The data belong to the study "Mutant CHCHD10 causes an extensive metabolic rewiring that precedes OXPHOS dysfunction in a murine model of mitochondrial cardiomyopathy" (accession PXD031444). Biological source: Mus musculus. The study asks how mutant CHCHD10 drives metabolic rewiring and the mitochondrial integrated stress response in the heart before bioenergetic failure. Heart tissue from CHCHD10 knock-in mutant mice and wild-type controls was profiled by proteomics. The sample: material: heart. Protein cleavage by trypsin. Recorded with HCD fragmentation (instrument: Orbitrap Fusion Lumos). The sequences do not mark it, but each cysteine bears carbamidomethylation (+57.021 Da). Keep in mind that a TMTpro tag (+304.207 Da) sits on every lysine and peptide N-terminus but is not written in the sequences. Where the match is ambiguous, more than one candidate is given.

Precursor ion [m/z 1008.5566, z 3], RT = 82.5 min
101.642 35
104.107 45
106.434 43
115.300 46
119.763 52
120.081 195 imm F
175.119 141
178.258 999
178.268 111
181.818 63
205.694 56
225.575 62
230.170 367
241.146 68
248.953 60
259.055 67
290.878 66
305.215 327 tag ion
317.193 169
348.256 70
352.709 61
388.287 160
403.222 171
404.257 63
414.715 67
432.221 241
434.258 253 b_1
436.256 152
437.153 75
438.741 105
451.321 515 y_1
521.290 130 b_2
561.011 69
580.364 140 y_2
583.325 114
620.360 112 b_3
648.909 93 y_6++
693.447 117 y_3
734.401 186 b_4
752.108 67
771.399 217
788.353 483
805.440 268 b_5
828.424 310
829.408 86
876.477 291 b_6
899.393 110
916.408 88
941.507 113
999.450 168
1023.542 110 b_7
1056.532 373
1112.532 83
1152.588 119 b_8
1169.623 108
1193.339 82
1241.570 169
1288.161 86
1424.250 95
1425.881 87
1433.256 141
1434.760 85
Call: ESVNAAFEMTLTEGNKLEK (99%)
Modified residues: only the fixed ones | Formula: C114[13C]21H222N26[15N]6O42S | Calculated mass: 3022.6467 Da | Protein match: Enoyl-CoA hydratase, mitochondrial (Echs1, Q8BH95) | Position in protein: 242-260 | Order taken from the database: M9-E13, G14-K16